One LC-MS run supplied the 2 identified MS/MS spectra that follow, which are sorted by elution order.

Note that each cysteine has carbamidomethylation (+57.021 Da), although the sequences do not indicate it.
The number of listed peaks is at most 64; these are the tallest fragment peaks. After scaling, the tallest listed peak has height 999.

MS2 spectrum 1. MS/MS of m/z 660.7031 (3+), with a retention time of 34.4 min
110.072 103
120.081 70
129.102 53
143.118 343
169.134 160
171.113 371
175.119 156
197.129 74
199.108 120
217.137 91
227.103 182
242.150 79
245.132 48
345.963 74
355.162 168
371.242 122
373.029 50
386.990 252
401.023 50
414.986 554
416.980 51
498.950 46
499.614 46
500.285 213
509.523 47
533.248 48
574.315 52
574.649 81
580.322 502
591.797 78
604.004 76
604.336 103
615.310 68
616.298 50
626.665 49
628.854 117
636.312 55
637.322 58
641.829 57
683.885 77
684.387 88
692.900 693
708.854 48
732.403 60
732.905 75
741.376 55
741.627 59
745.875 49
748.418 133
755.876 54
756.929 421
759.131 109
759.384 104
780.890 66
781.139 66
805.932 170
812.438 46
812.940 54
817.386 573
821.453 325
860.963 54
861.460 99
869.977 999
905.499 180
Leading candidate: GLAPEQPVTLRASLRDEK
Match probability: 90%
Matched peaks:
y12^2 692.900
y13^2 756.929
y14^2 821.453
y15^2 869.977
y15^3 580.322
y16^2 905.499
y16^3 604.004
b2 171.113
b3 242.150
y1-18 129.102
y12-17^2 684.387
y13-17^2 748.418
y14-17^2 812.940
y15-17^2 861.460
a2 143.118
internal PV-28 169.134
internal PV 197.129
internal PE-28 199.108
internal PE 227.103
internal PEQ 355.162
internal TLR 371.242
y16^3 13C 604.336

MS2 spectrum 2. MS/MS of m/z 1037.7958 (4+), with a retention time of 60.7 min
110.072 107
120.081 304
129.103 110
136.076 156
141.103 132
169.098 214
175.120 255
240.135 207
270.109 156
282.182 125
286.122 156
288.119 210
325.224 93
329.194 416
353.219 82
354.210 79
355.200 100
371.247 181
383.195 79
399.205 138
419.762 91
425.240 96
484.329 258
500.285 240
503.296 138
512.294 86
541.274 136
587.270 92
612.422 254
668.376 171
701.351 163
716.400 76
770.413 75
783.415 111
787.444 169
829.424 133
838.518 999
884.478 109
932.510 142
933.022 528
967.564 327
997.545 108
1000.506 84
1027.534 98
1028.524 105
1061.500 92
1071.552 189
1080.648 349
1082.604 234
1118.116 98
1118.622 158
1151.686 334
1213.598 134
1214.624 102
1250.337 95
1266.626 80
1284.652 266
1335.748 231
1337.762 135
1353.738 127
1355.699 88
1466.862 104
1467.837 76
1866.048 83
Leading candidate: ADTLGELDLERAPALGGSFAGLEPM[+15.9949]GLLWALEPEKPLVR
Match probability: 90%
Matched peaks:
y1 175.120
y4 484.329
y5 612.422
y7 838.518
y7^2 419.762
y8 967.564
y9 1080.648
y10 1151.686
y11 1337.762
y16^2 933.022
y17^2 997.545
y19^2 1082.604
y20^2 1118.116
b3 288.119
b6 587.270
b11 1213.598
b12 1284.652
b15^2 783.415
b3-18 270.109
b4-18 383.195
b12-18 1266.626
internal AP-28 141.103
internal AP 169.098
internal APA 240.135
internal PAL 282.182
internal APAL 353.219
internal PEK 355.200
F immonium 120.081
y20^2 13C 1118.622

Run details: The sample was obtained from Homo sapiens. Proteins were proteolysed with trypsin. Fragmentation was carried out by HCD.